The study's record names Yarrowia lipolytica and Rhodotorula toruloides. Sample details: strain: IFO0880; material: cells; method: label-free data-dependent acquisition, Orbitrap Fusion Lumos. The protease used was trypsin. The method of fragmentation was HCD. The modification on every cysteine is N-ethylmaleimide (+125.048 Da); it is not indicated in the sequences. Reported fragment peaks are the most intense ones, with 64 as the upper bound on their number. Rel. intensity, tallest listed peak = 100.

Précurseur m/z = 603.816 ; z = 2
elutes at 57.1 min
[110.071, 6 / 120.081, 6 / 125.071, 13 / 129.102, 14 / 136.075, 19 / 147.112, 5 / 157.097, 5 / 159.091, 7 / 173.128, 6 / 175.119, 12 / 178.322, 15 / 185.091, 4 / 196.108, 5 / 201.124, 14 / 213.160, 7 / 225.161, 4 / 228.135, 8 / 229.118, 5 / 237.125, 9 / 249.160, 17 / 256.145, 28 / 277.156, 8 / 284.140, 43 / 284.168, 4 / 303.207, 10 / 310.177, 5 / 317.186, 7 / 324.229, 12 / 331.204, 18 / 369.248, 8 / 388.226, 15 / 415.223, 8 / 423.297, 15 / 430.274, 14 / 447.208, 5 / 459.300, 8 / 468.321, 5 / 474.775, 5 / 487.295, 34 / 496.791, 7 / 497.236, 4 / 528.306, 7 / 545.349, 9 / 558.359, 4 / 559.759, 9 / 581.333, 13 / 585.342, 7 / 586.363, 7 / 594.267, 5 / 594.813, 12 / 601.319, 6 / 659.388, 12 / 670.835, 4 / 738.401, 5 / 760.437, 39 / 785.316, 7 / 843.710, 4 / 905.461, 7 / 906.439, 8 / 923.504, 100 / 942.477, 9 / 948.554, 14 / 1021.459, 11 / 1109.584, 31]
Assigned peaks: 175.119 is y1; 545.349 is y5; 659.388 is y6; 760.437 is y7; 923.504 is y8; 1109.584 is y9; 284.140 is b2; 447.208 is b3; 256.145 is a2; 594.813 is precursor-H2O^2+; 173.128 is int SL-CO; 201.124 is int SL; 213.160 is int LV; 136.075 is immonium Y; 159.091 is immonium W
Interpretation: PWYTNSLVAR, probability 0.99
Mods: none | Chemical formula: C56H83N15O15 | Explained intensity: 44% | Bonds covered: 6 of 9 | Observed mass: 1205.617 Da | Peptide ends: one end was not made by the enzyme | Stretches of unproven order: S6-A9